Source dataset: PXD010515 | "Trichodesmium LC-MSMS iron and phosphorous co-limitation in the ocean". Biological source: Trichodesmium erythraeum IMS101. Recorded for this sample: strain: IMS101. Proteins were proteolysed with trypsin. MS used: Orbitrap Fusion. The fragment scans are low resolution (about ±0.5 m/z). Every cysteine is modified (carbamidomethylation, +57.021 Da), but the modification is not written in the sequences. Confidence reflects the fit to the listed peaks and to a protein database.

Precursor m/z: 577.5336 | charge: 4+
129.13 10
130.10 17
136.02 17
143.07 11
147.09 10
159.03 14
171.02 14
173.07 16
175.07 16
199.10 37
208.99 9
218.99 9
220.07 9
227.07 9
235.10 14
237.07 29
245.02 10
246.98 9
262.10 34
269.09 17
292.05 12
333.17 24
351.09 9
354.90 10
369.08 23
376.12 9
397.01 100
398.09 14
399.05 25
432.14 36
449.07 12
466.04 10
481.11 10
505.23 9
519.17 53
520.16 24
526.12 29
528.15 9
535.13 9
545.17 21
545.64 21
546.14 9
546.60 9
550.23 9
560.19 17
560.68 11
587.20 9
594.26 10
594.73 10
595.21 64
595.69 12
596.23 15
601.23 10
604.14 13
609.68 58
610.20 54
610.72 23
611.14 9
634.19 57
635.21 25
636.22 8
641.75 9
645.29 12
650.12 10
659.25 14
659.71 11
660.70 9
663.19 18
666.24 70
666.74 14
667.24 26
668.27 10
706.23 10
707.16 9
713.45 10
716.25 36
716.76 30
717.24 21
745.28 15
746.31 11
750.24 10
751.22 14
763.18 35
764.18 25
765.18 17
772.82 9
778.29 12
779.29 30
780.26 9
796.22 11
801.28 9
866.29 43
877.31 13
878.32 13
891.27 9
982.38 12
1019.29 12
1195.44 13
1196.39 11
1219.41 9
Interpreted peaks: 175.07 is y1 +R, 262.10 is y2 +S, 333.17 is y3 +A, 519.17 is y4 +W, 634.19 is y5 +D, 763.18 is y6 +E, 779.29 is y13(2+), 237.07 is b2 +VH, 351.09 is b3 +N, 594.26 is b5 +QD, 750.24 is b6 +R, 716.25 is b12(2+), 772.82 is b13(2+) +L, 245.02 is y2-NH3, 745.28 is y6-H2O, 545.17 is y9(2+) or b9(2+), 609.68 is y10(2+) or b10(2+), 659.25 is b11(2+) or b16(3+), 159.03 is immonium W, 520.16 is y4 M+1, 635.21 is y5 M+1
Possible sequences:
1) VHNQDRPLEEVNLEDWASR [very strong, 99%]
Molecular formula: C98H151N31O34; Calculated mass: 2306.1040 Da; Precursor error: +0.6 ppm; Intensity explained: 28%; Cleavages seen: 11 of 18; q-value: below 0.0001; Protein match: Vesicle-fusing ATPase (Tery_2337, Q112L7); Measured neutral mass: 2306.105 Da; Residues whose order the peaks leave open: V1-H2, Q4-D5, P7-N12